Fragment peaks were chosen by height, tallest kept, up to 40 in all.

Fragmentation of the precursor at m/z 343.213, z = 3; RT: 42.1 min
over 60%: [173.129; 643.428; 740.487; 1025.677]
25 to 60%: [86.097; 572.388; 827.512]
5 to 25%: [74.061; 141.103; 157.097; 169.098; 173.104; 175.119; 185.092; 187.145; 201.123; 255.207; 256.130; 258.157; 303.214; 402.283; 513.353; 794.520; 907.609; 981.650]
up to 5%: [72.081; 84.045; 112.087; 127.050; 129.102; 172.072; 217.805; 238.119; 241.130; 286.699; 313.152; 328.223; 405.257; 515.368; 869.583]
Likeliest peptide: SISPAGIVKR
Reliability: 0.99
Close rivals: none close
Bond coverage: 8 of 9 | Taxon: Homo sapiens
Fragment ions: {"175.119": "y1+", "303.214": "y2+", "402.283": "y3+", "515.368": "y4+", "572.388": "y5+", "286.699": "y5++", "643.428": "y6+", "740.487": "y7+", "827.512": "y8+", "201.123": "b2+", "405.257": "y8-H2O++", "173.129": "a2+", "141.103": "int PA-CO", "157.097": "int SP-CO", "169.098": "int PA", "185.092": "int SP", "238.119": "int SPA-H2O", "256.130": "int SPA", "313.152": "int SPAG", "72.081": "V immonium", "86.097": "L/I immonium", "112.087": "R-NH3 immonium"}

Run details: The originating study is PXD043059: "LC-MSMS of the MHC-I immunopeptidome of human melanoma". Taxonomy: Homo sapiens. Sample conditions: extract: MHC class I immunoprecipitated peptides. Sample preparation did not include digestion with a protease. Instrument of acquisition: orbitrap.